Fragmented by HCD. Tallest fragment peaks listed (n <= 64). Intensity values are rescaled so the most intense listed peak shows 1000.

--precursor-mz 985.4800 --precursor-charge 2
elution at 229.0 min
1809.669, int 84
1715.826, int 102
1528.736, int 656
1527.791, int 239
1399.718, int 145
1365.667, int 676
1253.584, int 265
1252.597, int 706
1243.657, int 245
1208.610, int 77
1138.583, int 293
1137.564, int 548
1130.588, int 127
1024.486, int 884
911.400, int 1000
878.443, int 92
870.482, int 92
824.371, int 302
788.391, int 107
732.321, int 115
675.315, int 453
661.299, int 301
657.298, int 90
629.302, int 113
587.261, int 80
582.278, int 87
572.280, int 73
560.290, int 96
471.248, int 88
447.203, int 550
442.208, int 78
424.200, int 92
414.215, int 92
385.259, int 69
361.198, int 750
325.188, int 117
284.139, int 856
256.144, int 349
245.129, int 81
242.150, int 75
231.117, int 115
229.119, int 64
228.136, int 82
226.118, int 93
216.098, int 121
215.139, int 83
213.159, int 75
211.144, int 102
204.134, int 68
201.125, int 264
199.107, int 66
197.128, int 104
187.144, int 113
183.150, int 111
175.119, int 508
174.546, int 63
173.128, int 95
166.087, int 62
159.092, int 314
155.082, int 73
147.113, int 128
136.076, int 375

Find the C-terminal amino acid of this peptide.
Residue: arginine (R).

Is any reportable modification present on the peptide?
Negative.

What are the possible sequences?
SAPWYLDLISYGQDWR
Conf.: 99%

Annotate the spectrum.
136.08 (Imm-Y), 159.09 (Imm-W), 173.13 (int. IS-CO), 175.12 (y1), 201.13 (int. IS), 228.14 (a3), 229.12 (int. LD), 256.14 (int. PW-CO), 284.14 (int. PW), 361.20 (y2), 414.22 (a4), 424.20 (b4-H2O), 442.21 (b4), 447.20 (int. PWY), 560.29 (y9-H2O^2), 587.26 (b5-H2O), 661.30 (y5), 675.32 (int. PWYLD), 824.37 (y6), 911.40 (y7), 1024.49 (y8), 1137.56 (y9), 1252.60 (y10), 1365.67 (y11), 1528.74 (y12)

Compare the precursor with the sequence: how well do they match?
The error is +4.3 ppm relative to the theoretical m/z of 985.4758.